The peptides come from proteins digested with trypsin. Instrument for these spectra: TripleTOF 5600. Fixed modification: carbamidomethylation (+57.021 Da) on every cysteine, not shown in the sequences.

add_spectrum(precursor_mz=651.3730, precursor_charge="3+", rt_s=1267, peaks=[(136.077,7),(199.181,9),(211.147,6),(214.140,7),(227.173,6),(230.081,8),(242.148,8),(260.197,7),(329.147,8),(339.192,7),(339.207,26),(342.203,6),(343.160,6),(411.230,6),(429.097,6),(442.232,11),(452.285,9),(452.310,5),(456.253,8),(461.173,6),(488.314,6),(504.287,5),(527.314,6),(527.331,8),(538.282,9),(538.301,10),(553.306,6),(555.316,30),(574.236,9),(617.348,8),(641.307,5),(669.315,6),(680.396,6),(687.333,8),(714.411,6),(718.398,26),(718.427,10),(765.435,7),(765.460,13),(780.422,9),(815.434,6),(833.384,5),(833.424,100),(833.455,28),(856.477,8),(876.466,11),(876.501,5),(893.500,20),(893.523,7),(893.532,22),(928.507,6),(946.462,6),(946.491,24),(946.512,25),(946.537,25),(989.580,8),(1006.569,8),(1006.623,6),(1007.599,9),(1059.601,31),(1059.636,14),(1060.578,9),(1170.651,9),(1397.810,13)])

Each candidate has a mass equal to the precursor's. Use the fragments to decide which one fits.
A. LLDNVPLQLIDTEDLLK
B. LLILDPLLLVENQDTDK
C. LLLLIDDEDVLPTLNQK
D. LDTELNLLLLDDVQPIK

Answer: A

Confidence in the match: 99%
Interpreted peaks: 199.181 a2; 227.173 b2; 242.148 internal LQ; 260.197 y2; 329.147 internal DNV; 339.207 internal PLQ; 342.203 b3; 343.160 internal LDN; 442.232 internal LDNV; 452.285 internal PLQL; 456.253 b4; 488.314 y4; 538.282 b5-NH3; 555.316 b5; 617.348 y5; 680.396 internal PLQLID; 718.398 y6; 765.460 b7; 833.424 y7; 876.466 b8-NH3; 893.500 b8; 928.507 y8-H2O; 946.512 y8; 989.580 b9-NH3; 1059.601 y9; 1397.810 y12